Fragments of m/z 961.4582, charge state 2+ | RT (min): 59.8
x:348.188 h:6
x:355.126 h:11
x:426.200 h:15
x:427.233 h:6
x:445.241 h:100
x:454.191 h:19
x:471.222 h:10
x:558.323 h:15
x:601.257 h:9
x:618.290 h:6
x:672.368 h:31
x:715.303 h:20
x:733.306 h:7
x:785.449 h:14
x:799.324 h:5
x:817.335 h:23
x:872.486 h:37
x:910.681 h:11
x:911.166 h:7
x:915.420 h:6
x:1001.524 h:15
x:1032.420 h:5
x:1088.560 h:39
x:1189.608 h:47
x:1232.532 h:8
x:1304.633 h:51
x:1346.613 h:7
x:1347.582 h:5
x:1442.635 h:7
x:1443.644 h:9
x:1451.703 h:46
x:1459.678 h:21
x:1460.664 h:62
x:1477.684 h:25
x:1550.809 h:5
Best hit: QENVFDTSESLNLPSNK (0.99)
Molecular formula: C81H128N22O32; Precursor mass error: -2.4 ppm; Explained intensity: 88%; Bonds covered: 11 of 16; Precursor neutral mass: 1920.902 Da; Specificity: one end was not made by the enzyme; Order taken from the database: Q1-V4, S15-K17
Ion assignments:
mz,ion
348.188,y3
355.126,b3-NH3
427.233,y4-H2O
445.241,y4
454.191,b4-NH3
471.222,b4
558.323,y5
601.257,b5-NH3
618.290,b5
672.368,y6
715.303,b6-H2O
785.449,y7
817.335,b7-NH3
872.486,y8
1001.524,y9
1032.420,b9-H2O
1088.560,y10
1189.608,y11
1304.633,y12
1347.582,b12-NH3
1451.703,y13
1459.678,b13-H2O
1460.664,b13-NH3
1477.684,b13

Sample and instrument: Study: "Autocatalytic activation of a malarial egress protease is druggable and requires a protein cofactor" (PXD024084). Biological source: Plasmodium falciparum 3D7. The study examines how the malaria parasite egress protease SERA6 is activated at egress. Internally HA-tagged SERA6 (SERA6-mTAP) was immunoprecipitated from schizonts sampled over the course of egress. Coomassie-stained gel bands were analysed by peptide mapping to define the processed SERA6 species and co-purifying proteins. Recorded for this sample: material: schizonts (in human erythrocytes); extract: anti-HA immunoprecipitate, SDS-PAGE gel band; fraction: gel band B. The proteins had been digested by trypsin. Acquisition: CID on Orbitrap Fusion Lumos.